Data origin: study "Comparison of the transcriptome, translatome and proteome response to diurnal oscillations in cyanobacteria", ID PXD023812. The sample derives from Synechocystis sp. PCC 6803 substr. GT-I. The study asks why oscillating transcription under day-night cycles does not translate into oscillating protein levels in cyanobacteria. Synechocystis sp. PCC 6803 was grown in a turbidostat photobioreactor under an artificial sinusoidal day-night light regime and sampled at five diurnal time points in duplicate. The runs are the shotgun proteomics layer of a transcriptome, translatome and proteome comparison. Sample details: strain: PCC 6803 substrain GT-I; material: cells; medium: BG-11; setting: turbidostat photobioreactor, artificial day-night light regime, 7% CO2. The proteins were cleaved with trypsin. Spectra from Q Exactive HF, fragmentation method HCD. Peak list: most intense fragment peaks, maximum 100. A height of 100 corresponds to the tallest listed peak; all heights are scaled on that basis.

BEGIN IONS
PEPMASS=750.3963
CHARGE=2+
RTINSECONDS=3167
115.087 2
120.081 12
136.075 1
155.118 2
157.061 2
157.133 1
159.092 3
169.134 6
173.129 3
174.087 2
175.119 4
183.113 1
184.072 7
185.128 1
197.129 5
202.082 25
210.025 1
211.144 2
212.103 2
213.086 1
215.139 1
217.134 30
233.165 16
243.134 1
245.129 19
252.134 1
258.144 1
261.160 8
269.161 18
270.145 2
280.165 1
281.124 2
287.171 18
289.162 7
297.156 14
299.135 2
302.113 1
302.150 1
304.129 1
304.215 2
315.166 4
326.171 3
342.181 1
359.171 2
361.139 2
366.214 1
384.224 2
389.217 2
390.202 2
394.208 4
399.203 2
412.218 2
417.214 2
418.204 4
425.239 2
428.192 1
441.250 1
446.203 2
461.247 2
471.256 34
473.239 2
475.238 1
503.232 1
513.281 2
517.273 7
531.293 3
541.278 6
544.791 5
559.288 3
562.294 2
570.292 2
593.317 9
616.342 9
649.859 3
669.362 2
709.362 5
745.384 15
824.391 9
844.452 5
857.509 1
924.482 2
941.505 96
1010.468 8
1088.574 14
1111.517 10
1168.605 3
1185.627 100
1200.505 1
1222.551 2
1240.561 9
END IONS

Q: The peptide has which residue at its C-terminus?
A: R, arginine.

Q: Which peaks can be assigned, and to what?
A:
F immonium 120.081
internal-PV-CO 169.134
a3 174.087
y1 175.119
b3-H2O 184.072
internal-PV 197.129
b3 202.082
internal-LP 211.144
internal-PF-CO 217.134
internal-PF 245.129
internal-GSL 258.144
a4 287.171
y2 289.162
b4-H2O 297.156
b4 315.166
internal-PVE 326.171
internal-PFP 342.181
a5 384.224
b5-H2O 394.208
b5 412.218
y3 418.204
internal-PVEV 425.239
internal-PFPV 441.250
y8^2 471.256
internal-FPVE 473.239
y4 517.273
a6 531.293
b6-H2O 541.278
y9^2 544.791
b6 559.288
internal-PFPVE 570.292
y10^2 593.317
y5 616.342
y11^2 649.859
internal-PFPVEV 669.362
y6 745.384
y7 844.452
y8-NH3 924.482
y8 941.505
y9 1088.574
y10-NH3 1168.605
y10 1185.627

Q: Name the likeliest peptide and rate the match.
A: GGSLPFPVEVVENR 99%
Another precursor seems to contribute: FLETWDFTNATR/2 at m/z 750.86, with b2 261.160, b3 390.202, y4 461.247, y5 562.294, y6 709.362, y7 824.391, y8 1010.468, y9 1111.517, y10 1240.561